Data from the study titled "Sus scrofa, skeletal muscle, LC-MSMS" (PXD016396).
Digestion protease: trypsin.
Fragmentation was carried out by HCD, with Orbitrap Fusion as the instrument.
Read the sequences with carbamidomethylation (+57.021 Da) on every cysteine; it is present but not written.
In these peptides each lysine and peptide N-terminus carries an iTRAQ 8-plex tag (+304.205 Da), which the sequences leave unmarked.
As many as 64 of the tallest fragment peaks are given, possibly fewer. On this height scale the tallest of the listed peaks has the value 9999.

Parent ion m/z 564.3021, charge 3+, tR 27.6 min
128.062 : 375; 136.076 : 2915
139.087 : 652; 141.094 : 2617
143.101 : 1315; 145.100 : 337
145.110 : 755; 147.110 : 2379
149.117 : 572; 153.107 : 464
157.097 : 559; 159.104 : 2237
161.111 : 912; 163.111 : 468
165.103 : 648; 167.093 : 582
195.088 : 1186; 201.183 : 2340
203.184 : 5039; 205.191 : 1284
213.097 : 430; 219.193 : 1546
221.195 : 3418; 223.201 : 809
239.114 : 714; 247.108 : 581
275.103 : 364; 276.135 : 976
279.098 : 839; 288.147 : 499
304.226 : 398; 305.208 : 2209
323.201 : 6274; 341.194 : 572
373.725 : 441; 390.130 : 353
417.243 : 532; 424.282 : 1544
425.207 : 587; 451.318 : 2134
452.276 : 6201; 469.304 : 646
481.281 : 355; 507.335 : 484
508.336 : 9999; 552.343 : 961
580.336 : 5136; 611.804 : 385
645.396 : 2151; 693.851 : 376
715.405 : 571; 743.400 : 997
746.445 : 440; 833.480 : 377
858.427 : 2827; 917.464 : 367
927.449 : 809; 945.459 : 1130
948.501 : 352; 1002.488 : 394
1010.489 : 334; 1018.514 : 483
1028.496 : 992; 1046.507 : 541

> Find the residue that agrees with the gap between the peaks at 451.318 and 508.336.
The difference is 57.018, which corresponds to glycine (G), residue mass 57.021.

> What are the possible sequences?
FQYDSTHGK
Confidence: 99%

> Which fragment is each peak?
136.076: immonium Y, 167.093: int HG-CO, 195.088: int HG, 239.114: int TH, 279.098: int YD, 323.201: y3²⁺, 373.725: y4²⁺, 417.243: y5²⁺, 424.282: a1, 451.318: y1, 452.276: b1, 508.336: y2, 552.343: a2, 580.336: b2, 645.396: y3, 715.405: a3, 743.400: b3, 746.445: y4, 833.480: y5, 858.427: b4, 917.464: a5, 927.449: b5-H2O, 945.459: b5, 948.501: y6, 1018.514: a6, 1028.496: b6-H2O, 1046.507: b6

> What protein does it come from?
Glyceraldehyde-3-phosphate dehydrogenase (GAPDH, P00355), residues 45 to 53 (shared; other genes: 2).